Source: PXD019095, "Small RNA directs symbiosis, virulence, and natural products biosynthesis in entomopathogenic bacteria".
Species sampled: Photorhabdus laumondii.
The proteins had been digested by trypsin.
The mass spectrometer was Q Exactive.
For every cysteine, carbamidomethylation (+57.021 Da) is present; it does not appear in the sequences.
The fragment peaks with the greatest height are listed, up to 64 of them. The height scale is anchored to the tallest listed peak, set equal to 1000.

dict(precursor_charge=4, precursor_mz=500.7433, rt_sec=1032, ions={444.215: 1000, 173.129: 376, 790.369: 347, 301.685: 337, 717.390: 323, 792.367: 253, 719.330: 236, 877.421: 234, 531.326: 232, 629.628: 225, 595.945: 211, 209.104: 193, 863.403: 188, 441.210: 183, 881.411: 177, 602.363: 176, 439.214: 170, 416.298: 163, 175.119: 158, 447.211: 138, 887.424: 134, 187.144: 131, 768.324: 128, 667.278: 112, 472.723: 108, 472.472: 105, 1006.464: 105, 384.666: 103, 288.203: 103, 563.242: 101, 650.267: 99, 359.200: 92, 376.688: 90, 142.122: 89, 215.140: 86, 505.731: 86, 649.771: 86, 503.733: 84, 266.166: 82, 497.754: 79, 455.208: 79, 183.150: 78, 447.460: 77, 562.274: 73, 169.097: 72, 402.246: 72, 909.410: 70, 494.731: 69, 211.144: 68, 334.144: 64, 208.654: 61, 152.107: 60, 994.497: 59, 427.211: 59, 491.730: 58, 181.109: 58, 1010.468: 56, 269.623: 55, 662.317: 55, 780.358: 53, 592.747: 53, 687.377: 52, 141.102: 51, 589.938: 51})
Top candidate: LTHREDEIECN[Deamidated]ADKIR (confidence 0.99)
Elemental formula: C81H134N26O31S
Theoretical neutral mass: 1998.9429 Da
Precursor error: +0.6 ppm
Explained intensity: 50%
Bond coverage: 13 of 15
Protein match: Alkylphosphonate utilization protein (GPY51_00735, A0A6L9JHK0)
Measured neutral mass: 1998.944 Da
Residues whose order the peaks leave open: H3-E5
Identified fragments: [(175.12, "y1"), (187.14, "a2"), (208.65, "y3(2+)"), (215.14, "b2"), (266.17, "y4(2+)"), (288.20, "y2"), (301.69, "y5(2+)"), (359.20, "y6(2+)"), (376.69, "b6(2+)"), (416.30, "y3"), (439.21, "y7(2+)"), (441.21, "b7(2+)"), (447.21, "y14(4+)"), (447.46, "y14(4+) 13C"), (455.21, "y11(3+)"), (472.47, "y15(4+)"), (472.72, "y15(4+) 13C"), (494.73, "y8-18(2+)"), (497.75, "b8(2+)"), (503.73, "y8(2+)"), (531.33, "y4"), (562.27, "b9(2+)"), (595.95, "y14(3+)"), (602.36, "y5"), (629.63, "y15(3+)"), (717.39, "y6"), (863.40, "b7-18"), (877.42, "y7"), (881.41, "b7"), (994.50, "b8"), (1006.46, "y8")]